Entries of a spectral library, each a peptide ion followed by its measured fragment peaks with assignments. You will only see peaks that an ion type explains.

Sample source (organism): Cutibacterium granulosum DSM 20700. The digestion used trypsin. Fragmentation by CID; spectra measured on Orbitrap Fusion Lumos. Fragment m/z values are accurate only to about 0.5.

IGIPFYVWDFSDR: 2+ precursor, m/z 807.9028
```text
mass=284.20, height=30 = b3
mass=377.14, height=43 = y3
mass=507.30, height=66 = y4-NH3
mass=524.26, height=139 = y4
mass=528.35, height=19 = b5
mass=639.31, height=133 = y5
mass=640.44, height=40 = y5 M+1
mass=663.40, height=40 = a6
mass=666.47, height=999 = y10++
mass=691.42, height=81 = b6
mass=723.14, height=114 = y11++
mass=790.39, height=106 = b7
mass=791.51, height=25 = b7 M+1
mass=825.42, height=272 = y6
mass=826.35, height=77 = y6 M+1
mass=907.51, height=25 = y7-NH3
mass=924.49, height=164 = y7
mass=925.57, height=53 = y7 M+1
mass=976.64, height=43 = b8
mass=977.70, height=23 = b8 M+1
mass=1087.58, height=120 = y8
mass=1088.54, height=82 = y8 M+1
mass=1091.73, height=31 = b9
mass=1234.68, height=30 = y9
mass=1235.79, height=19 = y9 M+1
mass=1331.76, height=388 = y10
mass=1332.73, height=256 = y10 M+1
```
Confidence in the match: 99%

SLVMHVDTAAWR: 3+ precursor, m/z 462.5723
```text
mass=173.06, height=310 = a2
mass=201.12, height=250 = b2
mass=300.21, height=46 = b3
mass=361.17, height=30 = y2
mass=391.79, height=21 = b7++
mass=432.25, height=84 = y3
mass=456.62, height=52 = precursor-H2O+++
mass=503.32, height=35 = y4
mass=504.33, height=16 = y4 M+1
mass=543.89, height=184 = y9++
mass=584.48, height=124 = y10-H2O++
mass=593.48, height=999 = y10++
mass=604.33, height=29 = y5
```
Confidence in the match: 99%

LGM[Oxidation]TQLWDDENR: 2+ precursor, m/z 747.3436
```text
mass=289.27, height=296 = y2
mass=419.15, height=451 = b4
mass=529.22, height=410 = b5-H2O or y8-H2O++
mass=530.24, height=562 = b5-NH3
mass=533.31, height=507 = y4
mass=547.26, height=447 = b5
mass=642.28, height=662 = b6-H2O
mass=648.25, height=999 = y5
mass=649.25, height=345 = y5 M+1
mass=660.38, height=607 = b6
mass=834.37, height=651 = y6
mass=846.49, height=292 = b7
mass=947.46, height=794 = y7
mass=1076.58, height=447 = b9
```
Confidence in the match: 90%

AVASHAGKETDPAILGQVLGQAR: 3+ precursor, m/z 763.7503
```text
mass=374.14, height=79 = y3
mass=431.23, height=835 = y4
mass=432.24, height=190 = y4 M+1
mass=534.45, height=122 = b11++
mass=544.34, height=617 = y5
mass=545.33, height=99 = y5 M+1
mass=612.19, height=67 = y12++
mass=618.53, height=137 = b13++
mass=643.38, height=250 = y6
mass=644.32, height=102 = y6 M+1
mass=675.16, height=539 = b14++
mass=731.52, height=612 = b15++
mass=771.44, height=253 = y7
mass=772.39, height=82 = y7 M+1
mass=824.10, height=93 = b17++
mass=828.56, height=999 = y8
mass=829.62, height=305 = y8 M+1
mass=873.63, height=308 = b18++
mass=930.32, height=516 = b19++
mass=941.60, height=422 = y9
mass=942.54, height=127 = y9 M+1
mass=958.89, height=105 = b20++
mass=1022.74, height=192 = b21++
mass=1058.23, height=121 = b22++
mass=1067.60, height=116 = b11
mass=1068.51, height=67 = b11 M+1
mass=1222.75, height=98 = y12
```
Confidence in the match: 99%

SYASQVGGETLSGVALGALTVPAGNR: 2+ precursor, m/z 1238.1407
```text
mass=497.23, height=61 = y5-NH3
mass=514.33, height=999 = y5
mass=515.21, height=109 = y5 M+1
mass=613.35, height=104 = y6
mass=714.42, height=176 = y7
mass=715.38, height=54 = y7 M+1
mass=827.55, height=182 = y8
mass=828.49, height=59 = y8 M+1
mass=898.54, height=74 = y9
mass=899.49, height=27 = y9 M+1
mass=955.58, height=434 = y10
mass=956.60, height=54 = y10 M+1
mass=1068.67, height=118 = y11
mass=1069.72, height=58 = y11 M+1
mass=1075.62, height=45 = b11-H2O
mass=1093.54, height=31 = b11
mass=1139.69, height=293 = y12
mass=1140.80, height=101 = y12 M+1
mass=1162.58, height=51 = b12-H2O
mass=1220.82, height=42 = y13-H2O
mass=1295.84, height=74 = y14
mass=1296.68, height=60 = y14 M+1
mass=1318.62, height=85 = b14-H2O
mass=1336.76, height=55 = b14
mass=1382.91, height=149 = y15
mass=1384.06, height=82 = y15 M+1
mass=1389.80, height=39 = b15-H2O
mass=1407.86, height=92 = b15
mass=1495.90, height=51 = y16
mass=1496.99, height=36 = y16 M+1
mass=1502.82, height=50 = b16-H2O
mass=1520.84, height=95 = b16
mass=1521.90, height=38 = b16 M+1
mass=1559.87, height=28 = b17-H2O
mass=1597.02, height=86 = y17
mass=1597.89, height=36 = y17 M+1
mass=1630.96, height=25 = b18-H2O
mass=1648.95, height=77 = b18
mass=1650.01, height=38 = b18 M+1
mass=1744.99, height=30 = b19-NH3
mass=1761.96, height=65 = b19
mass=1763.08, height=37 = b19 M+1
mass=1840.15, height=108 = y20
mass=1841.16, height=73 = y20 M+1
mass=1845.09, height=36 = b20-H2O
mass=1939.15, height=33 = y21
mass=1944.13, height=324 = b21-H2O
mass=1962.16, height=222 = b21
mass=1963.13, height=147 = b21 M+1
```
Confidence in the match: 90%